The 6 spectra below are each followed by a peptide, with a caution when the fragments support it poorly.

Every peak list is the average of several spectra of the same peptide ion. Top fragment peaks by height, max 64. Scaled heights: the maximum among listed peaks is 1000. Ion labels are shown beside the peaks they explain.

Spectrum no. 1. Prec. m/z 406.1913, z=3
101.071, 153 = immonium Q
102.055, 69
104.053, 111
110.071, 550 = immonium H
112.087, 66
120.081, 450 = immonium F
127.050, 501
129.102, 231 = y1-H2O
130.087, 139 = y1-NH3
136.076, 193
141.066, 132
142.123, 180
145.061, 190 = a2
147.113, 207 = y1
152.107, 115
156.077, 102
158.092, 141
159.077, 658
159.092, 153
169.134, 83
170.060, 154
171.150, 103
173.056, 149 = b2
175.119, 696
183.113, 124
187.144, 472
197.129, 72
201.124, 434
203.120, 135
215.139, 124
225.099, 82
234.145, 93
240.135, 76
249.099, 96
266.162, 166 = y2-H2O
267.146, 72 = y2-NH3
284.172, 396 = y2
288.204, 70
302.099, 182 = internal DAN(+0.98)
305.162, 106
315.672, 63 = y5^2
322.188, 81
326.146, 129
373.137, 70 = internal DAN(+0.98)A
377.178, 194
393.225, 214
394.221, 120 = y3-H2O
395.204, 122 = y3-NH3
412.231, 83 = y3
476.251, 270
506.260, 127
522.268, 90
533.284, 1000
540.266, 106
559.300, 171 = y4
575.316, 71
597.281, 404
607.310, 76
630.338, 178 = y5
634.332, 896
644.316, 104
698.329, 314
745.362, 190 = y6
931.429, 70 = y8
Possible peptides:
* GDIDAN(+0.98)AFQHK	99%

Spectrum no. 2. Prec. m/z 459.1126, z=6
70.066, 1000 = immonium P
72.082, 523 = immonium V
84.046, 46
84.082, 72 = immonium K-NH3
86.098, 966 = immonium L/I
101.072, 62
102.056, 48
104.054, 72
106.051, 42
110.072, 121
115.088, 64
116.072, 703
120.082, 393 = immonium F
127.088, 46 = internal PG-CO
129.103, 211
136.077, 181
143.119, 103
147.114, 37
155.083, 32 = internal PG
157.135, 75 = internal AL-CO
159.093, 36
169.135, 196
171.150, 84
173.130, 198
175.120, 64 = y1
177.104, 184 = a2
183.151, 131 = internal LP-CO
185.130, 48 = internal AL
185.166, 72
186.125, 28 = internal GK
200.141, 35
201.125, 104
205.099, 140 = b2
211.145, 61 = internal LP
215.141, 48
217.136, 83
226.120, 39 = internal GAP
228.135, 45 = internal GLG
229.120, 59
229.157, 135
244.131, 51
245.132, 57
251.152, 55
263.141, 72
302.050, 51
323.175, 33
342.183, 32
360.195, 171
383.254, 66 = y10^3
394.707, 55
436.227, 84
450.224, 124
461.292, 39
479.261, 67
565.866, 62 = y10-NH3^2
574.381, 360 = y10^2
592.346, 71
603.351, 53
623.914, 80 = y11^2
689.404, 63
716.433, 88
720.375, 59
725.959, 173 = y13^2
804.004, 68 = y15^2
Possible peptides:
* GFLFGAPVALGLGVGFVPVRKPGKLPR	60%

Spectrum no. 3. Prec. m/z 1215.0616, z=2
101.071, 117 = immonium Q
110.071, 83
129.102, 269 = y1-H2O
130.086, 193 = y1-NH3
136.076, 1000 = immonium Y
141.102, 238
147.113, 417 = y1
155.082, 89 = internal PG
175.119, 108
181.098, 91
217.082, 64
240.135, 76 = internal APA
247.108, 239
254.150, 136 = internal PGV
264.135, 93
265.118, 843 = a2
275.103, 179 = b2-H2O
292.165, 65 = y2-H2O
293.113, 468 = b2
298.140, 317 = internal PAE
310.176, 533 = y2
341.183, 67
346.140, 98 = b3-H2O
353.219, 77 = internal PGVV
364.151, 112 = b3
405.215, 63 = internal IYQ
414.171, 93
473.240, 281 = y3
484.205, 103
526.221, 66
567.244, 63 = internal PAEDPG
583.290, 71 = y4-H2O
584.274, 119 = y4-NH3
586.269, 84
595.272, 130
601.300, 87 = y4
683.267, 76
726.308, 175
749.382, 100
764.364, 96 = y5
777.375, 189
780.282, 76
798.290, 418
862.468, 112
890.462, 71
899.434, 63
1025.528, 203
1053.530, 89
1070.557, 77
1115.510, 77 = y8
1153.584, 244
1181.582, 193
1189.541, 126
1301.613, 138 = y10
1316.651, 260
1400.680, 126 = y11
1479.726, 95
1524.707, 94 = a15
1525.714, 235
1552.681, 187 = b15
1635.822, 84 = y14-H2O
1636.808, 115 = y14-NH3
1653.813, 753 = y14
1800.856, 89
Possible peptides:
* EYAPAEDPGVVSVSEIYQYYK, carrying a sodium ion in place of a proton (+21.982 Da) at an undetermined site	99%

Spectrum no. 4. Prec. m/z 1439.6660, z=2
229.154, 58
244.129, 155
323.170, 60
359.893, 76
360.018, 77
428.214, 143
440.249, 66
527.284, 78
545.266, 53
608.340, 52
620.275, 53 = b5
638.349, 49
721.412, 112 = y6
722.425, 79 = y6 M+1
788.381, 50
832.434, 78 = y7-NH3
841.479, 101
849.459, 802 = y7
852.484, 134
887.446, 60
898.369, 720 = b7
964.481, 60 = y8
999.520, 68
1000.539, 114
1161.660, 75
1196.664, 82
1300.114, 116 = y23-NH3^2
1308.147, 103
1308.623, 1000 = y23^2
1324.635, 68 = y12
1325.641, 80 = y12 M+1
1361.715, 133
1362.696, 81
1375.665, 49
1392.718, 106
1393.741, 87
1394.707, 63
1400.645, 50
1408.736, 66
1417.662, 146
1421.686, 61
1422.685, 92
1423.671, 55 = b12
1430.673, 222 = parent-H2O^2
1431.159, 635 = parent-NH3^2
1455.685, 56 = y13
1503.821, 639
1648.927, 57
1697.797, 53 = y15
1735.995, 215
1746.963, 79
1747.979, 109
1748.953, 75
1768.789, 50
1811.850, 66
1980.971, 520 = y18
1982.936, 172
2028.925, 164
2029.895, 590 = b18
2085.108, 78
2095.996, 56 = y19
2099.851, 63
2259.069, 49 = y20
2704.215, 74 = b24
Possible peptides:
* FDNSRYN(+0.98)GILNQMGMTADQYAQALR	90%

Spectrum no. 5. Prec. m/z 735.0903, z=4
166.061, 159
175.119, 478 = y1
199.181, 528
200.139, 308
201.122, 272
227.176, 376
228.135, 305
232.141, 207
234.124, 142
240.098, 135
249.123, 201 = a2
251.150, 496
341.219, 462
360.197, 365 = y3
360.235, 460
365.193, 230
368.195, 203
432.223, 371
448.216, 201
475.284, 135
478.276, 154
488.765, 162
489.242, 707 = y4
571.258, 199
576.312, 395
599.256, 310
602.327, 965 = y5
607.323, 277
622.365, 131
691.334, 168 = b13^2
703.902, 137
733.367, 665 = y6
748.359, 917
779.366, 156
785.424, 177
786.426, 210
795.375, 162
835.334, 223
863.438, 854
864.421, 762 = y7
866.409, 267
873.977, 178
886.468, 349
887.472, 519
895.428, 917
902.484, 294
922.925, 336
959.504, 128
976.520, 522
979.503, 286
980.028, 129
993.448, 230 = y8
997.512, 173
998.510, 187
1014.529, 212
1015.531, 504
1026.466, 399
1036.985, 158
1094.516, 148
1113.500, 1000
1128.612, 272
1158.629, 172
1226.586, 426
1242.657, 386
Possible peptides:
* FEQ(+0.98)GHPVALN(+0.98)GKTFSDDVEMMLEANR	55%
* FEQGHPVALN(+0.98)GKTFSDDVEMMLEAN(+0.98)R	35%
Localization is not certain.

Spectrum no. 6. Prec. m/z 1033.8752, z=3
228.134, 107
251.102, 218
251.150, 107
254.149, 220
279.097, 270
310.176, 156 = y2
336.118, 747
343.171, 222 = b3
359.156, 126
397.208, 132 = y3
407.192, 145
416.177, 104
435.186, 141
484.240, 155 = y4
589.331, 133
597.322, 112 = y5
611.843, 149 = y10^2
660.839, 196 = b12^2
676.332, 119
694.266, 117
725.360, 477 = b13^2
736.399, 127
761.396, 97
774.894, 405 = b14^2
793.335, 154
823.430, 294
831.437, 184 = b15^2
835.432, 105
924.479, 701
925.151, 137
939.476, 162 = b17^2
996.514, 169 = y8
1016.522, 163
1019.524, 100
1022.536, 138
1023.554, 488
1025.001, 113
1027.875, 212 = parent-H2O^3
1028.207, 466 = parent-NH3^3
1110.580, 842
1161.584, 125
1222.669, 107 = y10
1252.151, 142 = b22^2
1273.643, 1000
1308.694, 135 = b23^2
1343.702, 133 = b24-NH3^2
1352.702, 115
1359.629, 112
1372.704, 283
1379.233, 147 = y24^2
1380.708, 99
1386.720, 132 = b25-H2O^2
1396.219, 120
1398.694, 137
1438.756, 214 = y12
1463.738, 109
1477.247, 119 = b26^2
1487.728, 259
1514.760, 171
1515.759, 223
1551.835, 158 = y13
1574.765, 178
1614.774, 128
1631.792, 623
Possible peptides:
* GERPFVLGPTHEEVITDLIRNELSSYK	99%

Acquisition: The sample under study is from Escherichia coli. Ions fragmented via HCD.